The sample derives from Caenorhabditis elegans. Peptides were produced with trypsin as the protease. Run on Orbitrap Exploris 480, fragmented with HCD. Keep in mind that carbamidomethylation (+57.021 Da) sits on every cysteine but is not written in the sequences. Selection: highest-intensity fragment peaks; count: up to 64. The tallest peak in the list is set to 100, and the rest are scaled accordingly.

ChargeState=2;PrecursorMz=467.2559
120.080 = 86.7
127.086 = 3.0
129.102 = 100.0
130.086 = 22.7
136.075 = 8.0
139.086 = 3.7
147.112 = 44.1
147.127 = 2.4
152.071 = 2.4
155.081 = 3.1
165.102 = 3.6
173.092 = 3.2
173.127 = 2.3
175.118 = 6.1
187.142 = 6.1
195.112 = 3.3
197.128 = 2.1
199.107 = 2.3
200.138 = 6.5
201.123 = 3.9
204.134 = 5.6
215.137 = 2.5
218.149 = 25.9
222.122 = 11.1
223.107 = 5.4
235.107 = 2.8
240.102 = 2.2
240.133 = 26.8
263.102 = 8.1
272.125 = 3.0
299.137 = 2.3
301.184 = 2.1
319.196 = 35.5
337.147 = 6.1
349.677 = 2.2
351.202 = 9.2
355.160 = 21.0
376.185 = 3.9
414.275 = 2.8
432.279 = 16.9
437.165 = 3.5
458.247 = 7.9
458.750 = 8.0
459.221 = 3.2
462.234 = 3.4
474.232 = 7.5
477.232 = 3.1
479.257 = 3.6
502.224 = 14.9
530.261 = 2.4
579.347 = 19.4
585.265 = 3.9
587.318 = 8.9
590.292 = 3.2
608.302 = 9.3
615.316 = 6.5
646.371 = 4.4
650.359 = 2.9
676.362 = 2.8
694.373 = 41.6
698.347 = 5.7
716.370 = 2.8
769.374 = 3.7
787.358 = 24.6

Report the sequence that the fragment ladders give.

In neutral form, the 2+ precursor at m/z 467.2559 has a mass of 932.497 Da.

The y ions, taken from the C-terminus, build up from water plus a proton (19.018):
y1 147.112: +128.094 = K
y2 218.149: +71.037 = A
y3 319.196: +101.047 = T
y4 432.279: +113.083 = L/I
y5 579.347: +147.068 = F
y6 694.373: +115.026 = D
Delta mass, final y ion to intact peptide (MH+): 239.13 = an open gap

The b ladder begins at 1.007 (a proton) and is read from the N-terminus:
b? 240.133: +239.126 = an open gap
b? 355.160: +115.027 = D
b? 502.224: +147.064 = F
b? 615.316: +113.092 = L/I
(MH+ - H2O) less the final b ion: 300.18 = an open gap

So far the sequence reads (239.126 Da)DFLTAK, with masses in place of the unread parts. Mass does not tell L from I, so L stands for either.

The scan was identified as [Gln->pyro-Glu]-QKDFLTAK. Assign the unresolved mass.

The gap of 239.126 is [Gln->pyro-Glu]-QK, calculated 239.127.
Whole peptide: calculated 932.497 Da, measured 932.497.

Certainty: 0.99
Peak assignments: 120.080 immonium F; 129.102 y1-H2O; 130.086 y1-NH3; 147.112 y1; 155.081 internal TA-H2O; 173.092 internal TA; 187.142 internal LT-CO; 197.128 internal LT-H2O; 200.138 y2-H2O; 201.123 y2-NH3; 215.137 internal LT; 218.149 y2; 222.122 b2-H2O; 223.107 b2-NH3; 235.107 internal DF-CO; 240.133 b2; 263.102 internal DF; 301.184 y3-H2O; 319.196 y3; 337.147 b3-H2O; 349.677 b6-H2O^2+; 355.160 b3; 376.185 internal DFL; 432.279 y4; 458.247 precursor-H2O^2+; 458.750 precursor-H2O^2+ isotope; 474.232 a4; 477.232 internal DFLT; 502.224 b4; 579.347 y5; 587.318 a5; 615.316 b5; 676.362 y6-H2O; 694.373 y6; 698.347 b6-H2O